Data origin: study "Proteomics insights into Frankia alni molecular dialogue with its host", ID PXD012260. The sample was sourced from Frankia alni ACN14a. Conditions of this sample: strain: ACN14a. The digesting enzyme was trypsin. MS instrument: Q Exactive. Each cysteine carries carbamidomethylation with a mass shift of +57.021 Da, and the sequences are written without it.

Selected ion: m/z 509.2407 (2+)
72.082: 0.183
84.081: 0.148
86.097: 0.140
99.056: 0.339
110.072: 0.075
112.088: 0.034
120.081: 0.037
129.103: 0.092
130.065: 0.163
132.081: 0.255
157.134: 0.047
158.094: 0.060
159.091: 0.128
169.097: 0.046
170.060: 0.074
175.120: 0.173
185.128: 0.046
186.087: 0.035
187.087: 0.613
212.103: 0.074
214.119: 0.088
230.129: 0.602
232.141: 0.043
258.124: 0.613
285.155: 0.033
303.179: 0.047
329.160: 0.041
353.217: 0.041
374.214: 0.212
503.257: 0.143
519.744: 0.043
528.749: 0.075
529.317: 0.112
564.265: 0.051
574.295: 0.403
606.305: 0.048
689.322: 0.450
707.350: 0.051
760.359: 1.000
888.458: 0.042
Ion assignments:
112.088 → imm(R-NH3)
158.094 → y1-NH3
159.091 → imm(W)
175.120 → y1
230.129 → a2
232.141 → y2
258.124 → b2
303.179 → y3
329.160 → b3
374.214 → y4
503.257 → y5
574.295 → y6
689.322 → y7
760.359 → y8
Candidate peptides:
1) AWADAEAAGR [firm, 99%]
Modifications: none
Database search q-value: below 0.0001
Source protein: Citrate lyase beta subunit (citE, Q0REF5)
Taxon: Frankia alni